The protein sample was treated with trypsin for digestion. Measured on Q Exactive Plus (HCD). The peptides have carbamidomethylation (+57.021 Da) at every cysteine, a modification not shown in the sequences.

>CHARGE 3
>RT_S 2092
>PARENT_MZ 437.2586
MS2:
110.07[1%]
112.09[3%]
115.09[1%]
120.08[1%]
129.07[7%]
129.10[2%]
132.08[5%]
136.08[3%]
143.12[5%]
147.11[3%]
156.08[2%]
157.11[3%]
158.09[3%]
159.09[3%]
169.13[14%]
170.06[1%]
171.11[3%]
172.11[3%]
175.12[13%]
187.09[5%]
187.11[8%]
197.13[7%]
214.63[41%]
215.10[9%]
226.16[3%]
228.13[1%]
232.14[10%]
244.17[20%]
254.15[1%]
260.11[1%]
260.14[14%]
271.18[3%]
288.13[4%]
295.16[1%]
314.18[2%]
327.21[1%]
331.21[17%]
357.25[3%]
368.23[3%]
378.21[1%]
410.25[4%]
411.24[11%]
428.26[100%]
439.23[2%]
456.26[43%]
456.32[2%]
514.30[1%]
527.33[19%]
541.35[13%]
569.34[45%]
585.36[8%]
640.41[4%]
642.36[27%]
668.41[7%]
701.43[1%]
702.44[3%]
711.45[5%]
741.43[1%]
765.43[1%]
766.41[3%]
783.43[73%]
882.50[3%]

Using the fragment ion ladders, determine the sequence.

With m/z 437.2586 and charge 3+, the precursor has a neutral mass of 1308.754 Da.

y ions read from the C-terminal end; the starting point is water plus a proton (19.018):
y1 175.12: +156.10 = R
y2 232.14: +57.02 = G
y3 331.21: +99.07 = V
y4 428.26: +97.05 = P
y5 527.33: +99.07 = V
y6 642.36: +115.03 = D
y7 741.43: +99.07 = V
What is left from the last y ion to MH+: 568.33 = an unread stretch

We read the b series from the N-terminus, starting from a proton (1.007):
b 327.21: +326.20 = an unread stretch
b 456.26: +129.05 = E
b 569.34: +113.08 = L/I
b 668.41: +99.07 = V
b 783.43: +115.02 = D
b 882.50: +99.07 = V

Putting the steps together: [326.20 Da]ELVDVPVGR. This is not a full sequence. Read L as L or I.

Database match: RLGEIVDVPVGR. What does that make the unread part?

The gap of 326.20 is RLG, calculated 326.207.
Total: 1308.751 Da calculated, 1308.754 Da from the precursor.

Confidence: 99%
Fragment assignments: 175.12 -> y(1) +R, 232.14 -> y(2) +G, 331.21 -> y(3) +V, 428.26 -> y(4) +P, 214.63 -> y(4)++, 527.33 -> y(5) +V, 642.36 -> y(6) +D, 741.43 -> y(7) +V, 327.21 -> b(3) +RLG, 456.26 -> b(4) +E, 569.34 -> b(5) +I, 668.41 -> b(6) +V, 783.43 -> b(7) +D, 882.50 -> b(8) +V, 157.11 -> y(1)-H2O, 158.09 -> y(1)-NH3, 314.18 -> y(3)-NH3, 410.25 -> y(4)-H2O, 411.24 -> y(4)-NH3, 439.23 -> b(4)-NH3, 765.43 -> b(7)-H2O, 766.41 -> b(7)-NH3, 541.35 -> a(5), 640.41 -> a(6), 143.12 -> internal LG-CO, 169.13 -> internal VP-CO, 171.11 -> internal LG, 187.11 -> internal VD-CO, 197.13 -> internal VP, 215.10 -> internal VD, 254.15 -> internal PVG, 112.09 -> immonium R-NH3